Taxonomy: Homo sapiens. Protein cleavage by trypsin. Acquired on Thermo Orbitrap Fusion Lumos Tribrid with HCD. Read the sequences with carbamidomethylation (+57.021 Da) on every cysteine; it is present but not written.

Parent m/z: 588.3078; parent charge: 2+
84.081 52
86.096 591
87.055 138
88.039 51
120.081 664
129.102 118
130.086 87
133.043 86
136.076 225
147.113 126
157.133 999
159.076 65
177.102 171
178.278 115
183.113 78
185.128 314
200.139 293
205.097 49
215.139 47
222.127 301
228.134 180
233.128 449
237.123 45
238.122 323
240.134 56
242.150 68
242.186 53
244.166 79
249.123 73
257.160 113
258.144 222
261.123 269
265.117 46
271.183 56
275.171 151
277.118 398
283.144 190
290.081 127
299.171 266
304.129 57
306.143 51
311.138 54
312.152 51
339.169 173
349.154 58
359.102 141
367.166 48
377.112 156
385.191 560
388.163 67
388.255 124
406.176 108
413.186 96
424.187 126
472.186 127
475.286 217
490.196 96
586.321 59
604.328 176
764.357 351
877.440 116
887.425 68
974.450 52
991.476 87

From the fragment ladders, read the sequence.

A neutral mass of 1174.601 Da follows from the precursor at m/z 588.3078 with charge 2+.

y-ion ladder, read starting at the C-terminus, from H2O plus a proton (19.018):
y1 147.113: +128.095 = K
y2 275.171: +128.058 = Q
y3 388.255: +113.084 = L/I
y4 475.286: +87.031 = S
y5 604.328: +129.042 = E
y6 764.357: +160.029 = C(+57.02)
y7 877.440: +113.083 = L/I
y8 991.476: +114.036 = N
The gap from the last y ion to the whole peptide (MH+) is 184.13, which corresponds to a gap, perhaps A + L/I

Series: b; read from: N-terminus; start: a proton (1.007):
b2 185.128: +184.121 = a gap, perhaps A + L/I
b3 299.171: +114.043 = N

Sequence with mass gaps: {184.121}NLCESLQK. I and L are not distinguished.

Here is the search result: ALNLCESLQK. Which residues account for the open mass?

Gap 184.121 -> AL (184.121)
Whole peptide: calculated 1174.602 Da, measured 1174.601.

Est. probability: 99%
What each peak is: 157.133 (a2), 86.096 (Imm-L/I), 764.357 (y6), 185.128 (b2), 299.171 (b3), 258.144 (y2-NH3), 475.286 (y4), 604.328 (y5), 377.112 (internal CES), 275.171 (y2), 359.102 (internal CES-H2O), 87.055 (Imm-N), 147.113 (y1), 388.255 (y3), 129.102 (y1-H2O), 877.440 (y7), 257.160 (y2-H2O), 490.196 (internal LCES), 991.476 (y8), 130.086 (y1-NH3), 133.043 (Imm-C(cam)), 388.163 (internal NLC), 586.321 (y5-H2O), 974.450 (y8-NH3), 84.081 (Imm-K-NH3)